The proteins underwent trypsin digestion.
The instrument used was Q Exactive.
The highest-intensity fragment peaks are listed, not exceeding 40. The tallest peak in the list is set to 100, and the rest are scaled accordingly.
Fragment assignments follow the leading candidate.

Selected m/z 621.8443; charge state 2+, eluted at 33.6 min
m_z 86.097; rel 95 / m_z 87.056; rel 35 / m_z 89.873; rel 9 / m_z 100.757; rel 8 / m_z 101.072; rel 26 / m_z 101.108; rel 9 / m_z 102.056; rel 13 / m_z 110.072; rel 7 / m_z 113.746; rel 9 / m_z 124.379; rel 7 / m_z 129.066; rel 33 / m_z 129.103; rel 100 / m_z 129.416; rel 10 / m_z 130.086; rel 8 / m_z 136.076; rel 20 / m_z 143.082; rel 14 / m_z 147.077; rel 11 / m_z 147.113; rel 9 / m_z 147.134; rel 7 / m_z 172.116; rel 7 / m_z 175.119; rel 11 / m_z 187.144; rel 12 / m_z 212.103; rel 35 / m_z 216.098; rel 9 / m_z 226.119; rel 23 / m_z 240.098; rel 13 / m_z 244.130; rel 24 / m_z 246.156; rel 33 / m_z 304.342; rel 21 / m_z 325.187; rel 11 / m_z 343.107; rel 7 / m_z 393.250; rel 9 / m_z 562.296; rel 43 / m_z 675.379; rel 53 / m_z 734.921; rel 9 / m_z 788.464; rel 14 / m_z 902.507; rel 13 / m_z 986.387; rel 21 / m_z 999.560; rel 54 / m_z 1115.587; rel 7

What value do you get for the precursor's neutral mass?
Applying (m/z − 1.00728) × 2 yields 1241.674 Da.

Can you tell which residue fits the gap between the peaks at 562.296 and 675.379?
Difference 113.083, in line with leucine or isoleucine (L/I) (residue mass 113.084).

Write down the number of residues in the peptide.
Peptide length = 11 residues.

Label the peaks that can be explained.
175.119 = y1 +R | 246.156 = y2 +A | 562.296 = y5 +TNT | 675.379 = y6 +I | 788.464 = y7 +I | 902.507 = y8 +N | 999.560 = y9 +P | 244.130 = b2 +KD | 226.119 = b2-H2O | 101.108 = a1 | 212.103 = internal-PN | 216.098 = internal-TN | 325.187 = internal-PNI | 86.097 = imm L/I | 87.056 = imm N

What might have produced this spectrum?
KDPNIITNTAR
Match confidence: very high

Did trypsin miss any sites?
1, on the C-terminal side of K1.

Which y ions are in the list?
y1, y2, y5, y6, y7, y8 and y9.

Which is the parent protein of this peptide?
Phosphoglycerate kinase (pgk-1, A0A1Q9DQG6, Symbiodinium microadriaticum), residues 242 to 252; it is shared, with other genes numbering 2.